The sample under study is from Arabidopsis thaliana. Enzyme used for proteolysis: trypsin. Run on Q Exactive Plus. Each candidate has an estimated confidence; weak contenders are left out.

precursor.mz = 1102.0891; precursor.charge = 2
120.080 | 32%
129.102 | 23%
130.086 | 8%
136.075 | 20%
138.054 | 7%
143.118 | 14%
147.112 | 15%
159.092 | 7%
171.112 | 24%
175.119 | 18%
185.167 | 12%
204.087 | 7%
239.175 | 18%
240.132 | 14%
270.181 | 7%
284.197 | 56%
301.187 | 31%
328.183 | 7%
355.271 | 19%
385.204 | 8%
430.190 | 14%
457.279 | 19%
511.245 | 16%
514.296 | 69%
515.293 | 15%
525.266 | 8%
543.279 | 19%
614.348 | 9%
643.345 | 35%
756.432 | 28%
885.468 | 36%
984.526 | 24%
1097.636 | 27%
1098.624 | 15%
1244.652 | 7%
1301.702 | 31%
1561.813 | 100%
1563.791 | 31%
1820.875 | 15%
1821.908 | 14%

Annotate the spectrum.
147.112 = y_1; 457.279 = y_4; 514.296 = y_5; 643.345 = y_6; 756.432 = y_7; 885.468 = y_8; 984.526 = y_9; 1097.636 = y_10; 1301.702 = y_12; 1561.813 = y_14; 1820.875 = y_17; 171.112 = b_2; 284.197 = b_3; 129.102 = y_1-H2O; 130.086 = y_1-NH3; 143.118 = a_2; 270.181 = internal-GIV; 328.183 = internal-IVD; 385.204 = internal-GIVD; 120.080 = imm. F; 136.075 = imm. Y

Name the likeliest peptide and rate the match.
LGIVDGSPYGFLVELEGPNVK
Confidence: very strong, 99%